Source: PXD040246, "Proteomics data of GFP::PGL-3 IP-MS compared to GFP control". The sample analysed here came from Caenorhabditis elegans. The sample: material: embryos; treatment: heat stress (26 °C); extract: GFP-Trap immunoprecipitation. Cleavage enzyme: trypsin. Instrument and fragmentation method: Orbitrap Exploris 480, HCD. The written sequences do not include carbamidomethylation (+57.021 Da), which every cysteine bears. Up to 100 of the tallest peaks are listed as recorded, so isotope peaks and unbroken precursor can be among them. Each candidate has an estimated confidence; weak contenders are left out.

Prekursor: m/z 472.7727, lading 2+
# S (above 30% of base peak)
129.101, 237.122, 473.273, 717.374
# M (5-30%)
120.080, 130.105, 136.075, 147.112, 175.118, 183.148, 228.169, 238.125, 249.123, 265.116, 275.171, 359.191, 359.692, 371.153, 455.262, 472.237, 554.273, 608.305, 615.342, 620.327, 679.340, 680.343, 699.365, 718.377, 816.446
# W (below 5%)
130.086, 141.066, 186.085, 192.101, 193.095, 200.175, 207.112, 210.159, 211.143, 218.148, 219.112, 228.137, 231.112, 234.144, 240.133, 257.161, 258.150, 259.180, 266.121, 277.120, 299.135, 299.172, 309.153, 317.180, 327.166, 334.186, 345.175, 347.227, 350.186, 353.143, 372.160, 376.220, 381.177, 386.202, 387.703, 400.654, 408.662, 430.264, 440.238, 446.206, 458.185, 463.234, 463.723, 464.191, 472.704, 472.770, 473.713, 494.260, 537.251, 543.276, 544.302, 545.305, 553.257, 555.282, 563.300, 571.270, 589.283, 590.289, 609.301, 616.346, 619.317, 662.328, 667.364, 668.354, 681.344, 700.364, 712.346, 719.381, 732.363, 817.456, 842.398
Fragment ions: 129.101 y1-H2O, 130.086 y1-NH3, 130.105 y1-H2O M+1, 147.112 y1, 200.175 a2, 210.159 b2-H2O, 211.143 b2-NH3, 228.169 b2, 347.227 y3, 350.186 y7-H2O 2+, 359.191 y7 2+, 359.692 y7 2+ M+1, 371.153 internal PGTD, 372.160 internal PGTD M+1, 458.185 internal PGTDS, 472.770 parent 2+, 563.300 y5, 571.270 internal PGTDSL, 620.327 y6, 699.365 y7-H2O, 700.364 y7-H2O M+1, 717.374 y7, 718.377 y7 M+1, 719.381 y7 M+2, 816.446 y8, 817.456 y8 M+1
Best match: KVPGTDSLK
Assignment confidence: 99%
Modified residues: none
Error: -3.2 ppm
Matched intensity: 50%
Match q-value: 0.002
Protein match: histone acetyltransferase (pcaf-1, Q9N3S7)
Protein's organism: Caenorhabditis elegans
Order not fixed by the main ion series: T5-D6, S7-L8